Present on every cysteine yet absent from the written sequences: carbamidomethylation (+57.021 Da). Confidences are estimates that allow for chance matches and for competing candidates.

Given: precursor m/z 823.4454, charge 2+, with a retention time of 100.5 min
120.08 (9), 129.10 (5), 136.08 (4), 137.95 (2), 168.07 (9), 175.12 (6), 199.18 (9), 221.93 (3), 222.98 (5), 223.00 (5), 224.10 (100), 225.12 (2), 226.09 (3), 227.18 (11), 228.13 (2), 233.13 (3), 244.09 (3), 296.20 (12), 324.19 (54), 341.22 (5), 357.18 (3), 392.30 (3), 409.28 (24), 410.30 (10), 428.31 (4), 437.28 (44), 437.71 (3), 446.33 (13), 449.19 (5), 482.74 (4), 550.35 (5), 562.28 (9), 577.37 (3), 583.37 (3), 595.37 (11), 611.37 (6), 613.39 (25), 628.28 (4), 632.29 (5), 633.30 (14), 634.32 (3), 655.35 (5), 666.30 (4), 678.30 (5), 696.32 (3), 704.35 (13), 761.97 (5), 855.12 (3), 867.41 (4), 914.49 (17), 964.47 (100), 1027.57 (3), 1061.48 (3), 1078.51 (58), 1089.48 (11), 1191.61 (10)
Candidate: QLVLLNPYAALCNR selected as M+1 [80%]; alternatively Q(deam)LVLLNPYAALCNR [10%]
Protein: Tetratricopeptide repeat protein 36 (TTC36, A6NLP5) | Protein positions: 160-173 | Protein's organism: Homo sapiens | Measured neutral mass: 1644.876 Da (M+1 peak)
Assigned peaks for the leading candidate:
imm(Y)	136.08
y(1)	175.12
int LL-CO	199.18
b(2)-NH3	225.12
int LL	227.18
int LN	228.13
b(3)-NH3	324.19
b(3)	341.22
b(4)-NH3	437.28
y(3)	449.19
y(8)^2	482.74
b(5)-NH3	550.35
y(4)	562.28
y(5)	633.30
y(6)	704.35
y(7)	867.41
y(8)	964.47
y(9)-NH3	1061.48
y(9)	1078.51
y(10)	1191.61

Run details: The sample material stems from Homo sapiens. Sample conditions: material: liver tissue; method: LC-MS/MS, Q Exactive HF. Digestion enzyme: trypsin. Fragmentation by HCD.